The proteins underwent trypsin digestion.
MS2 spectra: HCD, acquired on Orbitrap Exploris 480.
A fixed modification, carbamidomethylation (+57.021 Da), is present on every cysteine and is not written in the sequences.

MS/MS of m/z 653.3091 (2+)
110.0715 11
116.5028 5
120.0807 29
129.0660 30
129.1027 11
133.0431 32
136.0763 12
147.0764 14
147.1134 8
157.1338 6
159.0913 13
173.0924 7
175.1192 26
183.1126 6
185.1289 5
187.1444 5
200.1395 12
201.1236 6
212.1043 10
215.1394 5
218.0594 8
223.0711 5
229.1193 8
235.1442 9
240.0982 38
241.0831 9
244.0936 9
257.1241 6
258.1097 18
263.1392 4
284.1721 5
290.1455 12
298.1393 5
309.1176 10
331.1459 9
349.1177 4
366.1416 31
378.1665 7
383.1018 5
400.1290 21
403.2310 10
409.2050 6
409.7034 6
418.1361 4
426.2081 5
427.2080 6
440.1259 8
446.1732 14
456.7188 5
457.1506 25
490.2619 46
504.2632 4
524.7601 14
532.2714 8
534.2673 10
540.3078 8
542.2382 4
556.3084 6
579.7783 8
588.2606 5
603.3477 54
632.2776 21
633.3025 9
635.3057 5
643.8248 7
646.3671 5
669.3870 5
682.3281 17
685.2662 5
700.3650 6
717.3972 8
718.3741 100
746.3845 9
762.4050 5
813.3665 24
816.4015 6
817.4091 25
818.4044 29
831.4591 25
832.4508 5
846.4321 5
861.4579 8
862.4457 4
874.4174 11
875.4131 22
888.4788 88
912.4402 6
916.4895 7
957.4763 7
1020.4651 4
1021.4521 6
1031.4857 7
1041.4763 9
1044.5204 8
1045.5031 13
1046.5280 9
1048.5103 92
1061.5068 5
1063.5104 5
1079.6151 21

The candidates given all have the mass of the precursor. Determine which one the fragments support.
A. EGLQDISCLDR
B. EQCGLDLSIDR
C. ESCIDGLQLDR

B, EQCGLDLSIDR.

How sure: almost certain
Assignments: y1+ at 175.1192, y2+ at 290.1455, y3+ at 403.2310, y4+ at 490.2619, y5+ at 603.3477, y6+ at 718.3741, y7+ at 831.4591, y8+ at 888.4788, y9+ at 1048.5103, y9++ at 524.7601, b2+ at 258.1097, b3+ at 418.1361, y6-H2O+ at 700.3650, y9-NH3+ at 1031.4857, y10-H2O++ at 579.7783, b2-H2O+ at 240.0982, b2-NH3+ at 241.0831, b3-H2O+ at 400.1290, b4-H2O+ at 457.1506, b6-H2O+ at 685.2662, internal LS-H2O at 183.1126, internal LS at 201.1236, internal CG at 218.0594, internal LD at 229.1193, internal CGL at 331.1459, internal CGLD at 446.1732, imm. C(cam) at 133.0431